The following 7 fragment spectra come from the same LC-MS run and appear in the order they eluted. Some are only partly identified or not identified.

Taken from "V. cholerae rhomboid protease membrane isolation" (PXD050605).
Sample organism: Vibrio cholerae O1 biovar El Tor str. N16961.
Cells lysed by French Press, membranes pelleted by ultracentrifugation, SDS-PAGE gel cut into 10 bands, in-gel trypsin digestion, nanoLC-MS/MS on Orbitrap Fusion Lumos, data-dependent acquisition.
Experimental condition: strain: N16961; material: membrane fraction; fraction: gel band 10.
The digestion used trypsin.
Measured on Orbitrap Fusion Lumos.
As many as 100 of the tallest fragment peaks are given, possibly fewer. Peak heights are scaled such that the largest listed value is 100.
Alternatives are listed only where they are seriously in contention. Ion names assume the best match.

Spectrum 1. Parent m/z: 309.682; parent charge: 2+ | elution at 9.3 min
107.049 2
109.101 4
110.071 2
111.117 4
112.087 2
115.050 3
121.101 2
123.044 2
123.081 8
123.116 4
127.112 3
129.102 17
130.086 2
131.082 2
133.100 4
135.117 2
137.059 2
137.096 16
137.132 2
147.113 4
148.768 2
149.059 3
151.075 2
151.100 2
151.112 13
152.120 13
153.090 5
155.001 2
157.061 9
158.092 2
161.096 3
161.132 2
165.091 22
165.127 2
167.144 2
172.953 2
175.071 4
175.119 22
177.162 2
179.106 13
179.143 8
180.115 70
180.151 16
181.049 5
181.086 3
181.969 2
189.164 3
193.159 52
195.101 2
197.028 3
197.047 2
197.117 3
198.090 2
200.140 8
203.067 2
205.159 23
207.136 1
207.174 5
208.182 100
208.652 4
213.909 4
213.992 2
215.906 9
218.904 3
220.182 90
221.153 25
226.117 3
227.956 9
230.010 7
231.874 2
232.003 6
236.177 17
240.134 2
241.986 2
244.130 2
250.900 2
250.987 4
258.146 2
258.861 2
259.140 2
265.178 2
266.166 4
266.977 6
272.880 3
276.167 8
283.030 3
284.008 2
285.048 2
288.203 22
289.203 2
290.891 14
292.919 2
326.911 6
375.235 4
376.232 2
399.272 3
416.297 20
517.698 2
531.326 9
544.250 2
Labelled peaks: none
Proposed peptide: no confident match
Measured neutral mass: 617.349 Da

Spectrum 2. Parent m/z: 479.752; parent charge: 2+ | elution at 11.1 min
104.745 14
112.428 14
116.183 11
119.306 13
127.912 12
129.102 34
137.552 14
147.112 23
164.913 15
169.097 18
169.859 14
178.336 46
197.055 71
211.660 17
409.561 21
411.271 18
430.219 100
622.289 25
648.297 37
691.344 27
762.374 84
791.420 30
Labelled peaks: none
Proposed peptide: unidentified
Measured neutral mass: 957.489 Da

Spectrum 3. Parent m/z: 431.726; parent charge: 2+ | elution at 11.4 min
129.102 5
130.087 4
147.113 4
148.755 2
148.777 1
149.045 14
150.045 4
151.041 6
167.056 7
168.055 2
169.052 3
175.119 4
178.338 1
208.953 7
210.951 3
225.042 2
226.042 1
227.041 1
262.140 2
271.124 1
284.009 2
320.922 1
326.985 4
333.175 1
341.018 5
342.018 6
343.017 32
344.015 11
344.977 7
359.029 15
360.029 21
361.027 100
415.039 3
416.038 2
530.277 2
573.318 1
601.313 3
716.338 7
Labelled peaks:
- 129.102: y1-H2O
- 130.087: y1-NH3
- 147.113: y1
- 262.140: y2
- 271.124: b2-NH3
- 333.175: y3
- 530.277: b4
- 573.318: a5
- 601.313: b5
- 716.338: b6
Proposed peptide: MREIADK (confidence 55%); other (confidence 45%)
Measured neutral mass: 861.437 Da

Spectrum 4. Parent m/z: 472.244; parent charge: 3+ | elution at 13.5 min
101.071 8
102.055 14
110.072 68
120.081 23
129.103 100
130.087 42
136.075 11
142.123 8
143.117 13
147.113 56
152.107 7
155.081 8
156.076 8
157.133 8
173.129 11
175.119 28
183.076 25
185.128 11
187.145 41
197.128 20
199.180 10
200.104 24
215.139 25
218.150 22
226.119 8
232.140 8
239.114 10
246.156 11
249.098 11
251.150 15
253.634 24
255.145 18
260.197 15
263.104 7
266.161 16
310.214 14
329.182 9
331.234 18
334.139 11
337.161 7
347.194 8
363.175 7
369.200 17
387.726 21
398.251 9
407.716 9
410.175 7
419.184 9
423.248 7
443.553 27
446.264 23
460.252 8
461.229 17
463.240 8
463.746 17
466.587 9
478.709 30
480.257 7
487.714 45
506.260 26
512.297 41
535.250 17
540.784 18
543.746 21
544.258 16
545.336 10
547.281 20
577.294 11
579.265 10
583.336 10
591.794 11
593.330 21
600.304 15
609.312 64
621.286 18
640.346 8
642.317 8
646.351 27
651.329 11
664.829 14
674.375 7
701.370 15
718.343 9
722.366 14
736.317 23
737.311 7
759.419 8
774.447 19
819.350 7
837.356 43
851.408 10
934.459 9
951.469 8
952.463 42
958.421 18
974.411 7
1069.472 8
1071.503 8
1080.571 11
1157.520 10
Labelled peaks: none
Proposed peptide: no peptide assigned
Measured neutral mass: 1413.710 Da
Some peaks fit a peptide that may have been co-isolated: AQHKTEEFDAIK, 3+, precursor 472.91. Ions: y1 147.113, b2 200.104, y2 260.197, y3 331.234, b3 337.161, y4 446.264, y5 593.330, y8 952.463, b10 1157.520

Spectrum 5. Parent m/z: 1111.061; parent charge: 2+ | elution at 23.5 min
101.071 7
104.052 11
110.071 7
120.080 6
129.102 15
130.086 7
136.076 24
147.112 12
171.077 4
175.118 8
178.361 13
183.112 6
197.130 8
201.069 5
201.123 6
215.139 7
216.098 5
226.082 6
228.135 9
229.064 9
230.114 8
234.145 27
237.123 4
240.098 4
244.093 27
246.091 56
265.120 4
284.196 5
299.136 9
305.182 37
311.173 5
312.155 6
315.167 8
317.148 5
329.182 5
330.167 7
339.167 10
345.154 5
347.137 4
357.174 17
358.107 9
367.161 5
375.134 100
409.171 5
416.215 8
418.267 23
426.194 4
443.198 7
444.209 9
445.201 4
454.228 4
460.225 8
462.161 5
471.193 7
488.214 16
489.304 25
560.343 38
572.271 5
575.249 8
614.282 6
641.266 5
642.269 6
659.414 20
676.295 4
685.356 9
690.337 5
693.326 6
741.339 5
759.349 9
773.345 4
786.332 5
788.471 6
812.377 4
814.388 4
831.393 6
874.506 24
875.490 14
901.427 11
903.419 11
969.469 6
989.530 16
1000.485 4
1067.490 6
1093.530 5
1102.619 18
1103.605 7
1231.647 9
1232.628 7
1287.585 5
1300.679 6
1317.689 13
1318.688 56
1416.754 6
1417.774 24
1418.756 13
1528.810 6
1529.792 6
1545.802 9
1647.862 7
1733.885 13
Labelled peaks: none
Proposed peptide: not identified
Measured neutral mass: 2220.107 Da
Some peaks fit a peptide that may have been co-isolated: MNEISTQVSELNSQVAALASK, 2+, precursor 1110.56. Ions: y1 147.112, y2 234.145, b2 246.091, y3 305.182, b3 375.134, y4 418.267, b4 488.214, y5 489.304, y6 560.343, b5 575.249, b6 676.295, b8 903.419

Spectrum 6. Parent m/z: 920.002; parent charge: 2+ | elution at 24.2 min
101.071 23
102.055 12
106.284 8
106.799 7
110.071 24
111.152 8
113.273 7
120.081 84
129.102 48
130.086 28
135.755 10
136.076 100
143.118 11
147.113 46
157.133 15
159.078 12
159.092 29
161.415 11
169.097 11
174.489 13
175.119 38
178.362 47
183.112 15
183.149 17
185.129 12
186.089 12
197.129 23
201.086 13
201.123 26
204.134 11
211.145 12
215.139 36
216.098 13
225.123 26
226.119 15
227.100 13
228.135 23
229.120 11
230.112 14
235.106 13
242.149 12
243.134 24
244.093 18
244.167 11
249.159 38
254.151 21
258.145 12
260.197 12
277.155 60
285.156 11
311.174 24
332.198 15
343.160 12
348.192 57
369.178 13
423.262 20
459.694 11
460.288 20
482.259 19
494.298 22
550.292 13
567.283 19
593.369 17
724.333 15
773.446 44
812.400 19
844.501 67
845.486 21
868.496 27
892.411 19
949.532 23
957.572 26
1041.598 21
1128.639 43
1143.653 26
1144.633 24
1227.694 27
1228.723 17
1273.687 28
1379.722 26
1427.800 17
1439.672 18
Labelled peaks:
- 102.055: imm E
- 129.102: y1-H2O
- 130.086: y1-NH3
- 136.076: imm Y
- 147.113: y1
- 249.159: a2
- 260.197: y2
- 277.155: b2
- 343.160: int. VNE
- 348.192: b3
- 423.262: y3
- 494.298: y4
- 593.369: y5
- 949.532: y8
- 1144.633: y10-H2O
Proposed peptide: LYALTDNVNEIVAYLK (confidence 90%)
Cleavages seen: 8 of 15
Protein match: HAD superfamily hydrolase (VC_1645, Q9KRJ5)
Protein's organism: Vibrio cholerae
Measured neutral mass: 1837.989 Da

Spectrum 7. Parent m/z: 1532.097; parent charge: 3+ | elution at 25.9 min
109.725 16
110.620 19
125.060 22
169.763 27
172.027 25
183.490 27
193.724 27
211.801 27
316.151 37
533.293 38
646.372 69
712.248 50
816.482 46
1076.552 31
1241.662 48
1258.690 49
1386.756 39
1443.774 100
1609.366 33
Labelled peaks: none
Proposed peptide: unidentified
Measured neutral mass: 4593.269 Da